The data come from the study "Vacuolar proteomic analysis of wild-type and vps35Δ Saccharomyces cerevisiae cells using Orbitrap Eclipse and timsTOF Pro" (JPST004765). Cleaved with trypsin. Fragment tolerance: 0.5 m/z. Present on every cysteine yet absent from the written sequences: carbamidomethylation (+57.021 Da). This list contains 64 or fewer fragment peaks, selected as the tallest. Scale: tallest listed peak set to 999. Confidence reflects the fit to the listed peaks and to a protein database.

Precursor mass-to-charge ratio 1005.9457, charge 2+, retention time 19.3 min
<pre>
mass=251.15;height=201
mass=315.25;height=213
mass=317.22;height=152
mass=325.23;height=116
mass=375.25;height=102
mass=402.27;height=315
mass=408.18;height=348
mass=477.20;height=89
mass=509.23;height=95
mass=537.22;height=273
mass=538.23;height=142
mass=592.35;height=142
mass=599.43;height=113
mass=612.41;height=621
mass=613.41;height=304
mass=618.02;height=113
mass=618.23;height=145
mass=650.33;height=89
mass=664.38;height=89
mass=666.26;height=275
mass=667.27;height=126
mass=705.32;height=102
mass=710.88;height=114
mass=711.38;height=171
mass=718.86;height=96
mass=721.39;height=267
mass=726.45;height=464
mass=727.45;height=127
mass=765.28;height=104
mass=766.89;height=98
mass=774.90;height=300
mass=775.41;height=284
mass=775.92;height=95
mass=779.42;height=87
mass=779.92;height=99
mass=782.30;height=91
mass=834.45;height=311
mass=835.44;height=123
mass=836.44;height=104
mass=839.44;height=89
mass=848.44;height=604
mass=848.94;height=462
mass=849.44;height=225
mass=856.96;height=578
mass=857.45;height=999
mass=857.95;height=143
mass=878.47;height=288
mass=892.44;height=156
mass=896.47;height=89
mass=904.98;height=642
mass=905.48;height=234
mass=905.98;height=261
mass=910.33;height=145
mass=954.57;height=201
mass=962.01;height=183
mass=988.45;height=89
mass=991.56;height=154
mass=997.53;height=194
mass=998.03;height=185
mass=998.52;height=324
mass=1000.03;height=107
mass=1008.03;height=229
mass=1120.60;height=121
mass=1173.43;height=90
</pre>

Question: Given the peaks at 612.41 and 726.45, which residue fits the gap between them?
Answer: They sit 114.04 apart, and that matches asparagine (N) (residue mass 114.04).

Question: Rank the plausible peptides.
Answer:
1) DYEEEDEFDLNPISAPK	0.99

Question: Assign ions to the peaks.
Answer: [(251.15, "a2"), (315.25, "y3"), (402.27, "y4"), (408.18, "b3"), (509.23, "a4"), (537.22, "b4"), (612.41, "y6"), (613.41, "y6+i"), (666.26, "b5"), (667.27, "b5+i"), (726.45, "y7"), (727.45, "y7+i"), (839.44, "y8"), (910.33, "b7"), (954.57, "y9")]

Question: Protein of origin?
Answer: Peptide transporter PTR2 (PTR2, P32901), residues 566 to 582.